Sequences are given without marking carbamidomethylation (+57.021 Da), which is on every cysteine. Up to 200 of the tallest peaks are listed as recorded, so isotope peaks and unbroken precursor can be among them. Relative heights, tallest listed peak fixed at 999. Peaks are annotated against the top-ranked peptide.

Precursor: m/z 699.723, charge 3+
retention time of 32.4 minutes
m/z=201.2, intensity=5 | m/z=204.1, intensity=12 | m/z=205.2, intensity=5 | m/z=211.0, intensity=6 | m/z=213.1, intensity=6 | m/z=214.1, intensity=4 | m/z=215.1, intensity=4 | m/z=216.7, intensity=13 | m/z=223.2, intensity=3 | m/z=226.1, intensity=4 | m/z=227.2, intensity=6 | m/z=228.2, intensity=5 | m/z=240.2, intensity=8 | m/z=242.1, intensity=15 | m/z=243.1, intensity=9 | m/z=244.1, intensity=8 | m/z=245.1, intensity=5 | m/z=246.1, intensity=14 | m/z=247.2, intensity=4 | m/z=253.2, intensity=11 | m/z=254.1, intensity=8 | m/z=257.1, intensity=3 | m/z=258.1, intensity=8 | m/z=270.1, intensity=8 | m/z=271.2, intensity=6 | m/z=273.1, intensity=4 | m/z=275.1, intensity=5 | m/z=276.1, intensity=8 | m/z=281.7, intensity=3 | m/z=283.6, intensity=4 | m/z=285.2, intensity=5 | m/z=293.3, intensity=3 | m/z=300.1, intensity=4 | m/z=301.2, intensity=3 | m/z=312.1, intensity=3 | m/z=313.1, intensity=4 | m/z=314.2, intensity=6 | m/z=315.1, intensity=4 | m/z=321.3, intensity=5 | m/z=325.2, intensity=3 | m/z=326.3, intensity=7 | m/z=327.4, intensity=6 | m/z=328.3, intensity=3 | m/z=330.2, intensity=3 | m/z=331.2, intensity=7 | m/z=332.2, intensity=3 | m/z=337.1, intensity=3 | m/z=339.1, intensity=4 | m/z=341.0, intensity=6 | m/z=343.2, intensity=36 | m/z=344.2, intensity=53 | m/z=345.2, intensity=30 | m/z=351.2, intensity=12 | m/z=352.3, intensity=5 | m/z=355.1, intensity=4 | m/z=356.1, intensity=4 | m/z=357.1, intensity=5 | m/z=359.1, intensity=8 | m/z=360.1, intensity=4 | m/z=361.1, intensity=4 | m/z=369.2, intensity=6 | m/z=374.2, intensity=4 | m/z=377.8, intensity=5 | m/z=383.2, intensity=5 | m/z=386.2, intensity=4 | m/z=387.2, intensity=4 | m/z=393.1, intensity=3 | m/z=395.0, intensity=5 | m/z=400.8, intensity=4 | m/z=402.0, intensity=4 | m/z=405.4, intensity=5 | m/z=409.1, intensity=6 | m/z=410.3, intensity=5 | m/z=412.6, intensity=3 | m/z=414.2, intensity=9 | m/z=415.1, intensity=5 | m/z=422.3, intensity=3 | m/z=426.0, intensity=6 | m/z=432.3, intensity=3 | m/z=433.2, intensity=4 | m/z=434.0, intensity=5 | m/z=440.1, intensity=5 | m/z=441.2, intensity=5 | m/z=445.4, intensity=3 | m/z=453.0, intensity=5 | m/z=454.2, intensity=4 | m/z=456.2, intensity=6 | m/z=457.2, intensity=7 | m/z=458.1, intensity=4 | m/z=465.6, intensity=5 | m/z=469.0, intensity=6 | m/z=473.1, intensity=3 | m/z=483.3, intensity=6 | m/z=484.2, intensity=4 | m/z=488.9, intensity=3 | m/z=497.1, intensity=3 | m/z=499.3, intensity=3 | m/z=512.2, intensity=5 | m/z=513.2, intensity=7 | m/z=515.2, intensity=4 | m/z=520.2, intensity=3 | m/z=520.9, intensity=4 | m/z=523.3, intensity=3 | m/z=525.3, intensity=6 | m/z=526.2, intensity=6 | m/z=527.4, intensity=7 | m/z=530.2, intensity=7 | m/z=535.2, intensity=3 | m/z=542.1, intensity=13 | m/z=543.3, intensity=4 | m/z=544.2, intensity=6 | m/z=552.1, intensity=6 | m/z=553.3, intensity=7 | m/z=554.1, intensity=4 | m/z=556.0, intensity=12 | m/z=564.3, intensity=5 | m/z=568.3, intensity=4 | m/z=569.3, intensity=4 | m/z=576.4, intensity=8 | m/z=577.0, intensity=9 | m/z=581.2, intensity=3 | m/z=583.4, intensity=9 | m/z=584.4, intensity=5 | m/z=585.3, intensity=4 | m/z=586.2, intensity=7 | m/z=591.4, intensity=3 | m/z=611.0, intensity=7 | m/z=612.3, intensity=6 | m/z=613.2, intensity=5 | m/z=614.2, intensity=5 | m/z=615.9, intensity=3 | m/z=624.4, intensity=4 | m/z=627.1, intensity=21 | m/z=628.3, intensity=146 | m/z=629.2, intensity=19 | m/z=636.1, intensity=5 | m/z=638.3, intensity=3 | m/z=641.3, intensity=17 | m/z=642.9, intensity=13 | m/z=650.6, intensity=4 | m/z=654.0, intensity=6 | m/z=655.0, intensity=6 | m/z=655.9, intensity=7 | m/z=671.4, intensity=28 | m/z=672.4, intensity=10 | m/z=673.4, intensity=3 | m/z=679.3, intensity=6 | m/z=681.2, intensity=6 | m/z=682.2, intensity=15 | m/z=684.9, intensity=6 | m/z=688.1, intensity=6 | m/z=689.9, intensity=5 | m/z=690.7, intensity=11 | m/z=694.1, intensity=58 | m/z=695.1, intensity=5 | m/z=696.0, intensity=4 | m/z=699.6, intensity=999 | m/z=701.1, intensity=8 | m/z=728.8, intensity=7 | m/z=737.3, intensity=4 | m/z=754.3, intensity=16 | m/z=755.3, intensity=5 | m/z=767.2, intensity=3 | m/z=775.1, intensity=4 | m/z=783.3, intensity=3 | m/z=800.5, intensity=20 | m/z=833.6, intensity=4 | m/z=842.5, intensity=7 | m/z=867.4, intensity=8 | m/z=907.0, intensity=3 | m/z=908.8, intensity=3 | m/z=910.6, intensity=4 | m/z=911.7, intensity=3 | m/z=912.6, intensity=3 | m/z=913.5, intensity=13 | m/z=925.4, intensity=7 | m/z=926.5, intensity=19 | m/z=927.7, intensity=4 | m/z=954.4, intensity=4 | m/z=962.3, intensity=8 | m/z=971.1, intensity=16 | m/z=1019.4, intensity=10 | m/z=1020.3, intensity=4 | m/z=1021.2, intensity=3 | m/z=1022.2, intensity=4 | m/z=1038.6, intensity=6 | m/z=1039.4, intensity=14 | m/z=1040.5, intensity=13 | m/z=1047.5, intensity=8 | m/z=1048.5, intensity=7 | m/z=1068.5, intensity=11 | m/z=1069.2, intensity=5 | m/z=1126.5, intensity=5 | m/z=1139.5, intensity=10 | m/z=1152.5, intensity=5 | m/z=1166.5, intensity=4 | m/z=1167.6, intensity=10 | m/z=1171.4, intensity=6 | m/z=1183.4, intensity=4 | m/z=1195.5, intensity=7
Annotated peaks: 331.2 -> y2, 216.7 -> y3^2+, 971.1 -> y17^2+, 542.1 -> b4, 641.3 -> b5, 754.3 -> b6, 867.4 -> b7, 1167.6 -> b11, 671.4 -> y5-18, 913.5 -> y7-17, 926.5 -> a8, 543.3 -> b4 13C, 672.4 -> y5-18 13C, 755.3 -> b6 13C
Leading candidate: RQEQVLLSGGVIQQETRR
How sure: 99%
Competing matches: nothing close
PTMs: none | Explained intensity: 7% | Cleavages seen: 8 of 17 | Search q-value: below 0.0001 | Protein: Aspartyl/glutamyl-tRNA(Asn/Gln) amidotransferase subunit B (gatB, A0A086DQ38) | Location: 231-248 | Organism: Bacillus subtilis | Precursor neutral mass: 2096.147 Da | Order not fixed by the main ion series: Q2-Q4, S8-V11, I12-E15

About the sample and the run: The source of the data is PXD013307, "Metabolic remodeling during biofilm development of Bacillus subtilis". This one is from Bacillus subtilis subsp. subtilis NCIB 3610 = ATCC 6051 = DSM 10. The sample: strain: NCIB 3610; material: pellicle biofilm cells; time: 32 h. Digestion protease: trypsin. The fragments were produced by HCD. Low-resolution MS/MS; allow 0.5 m/z on fragment masses.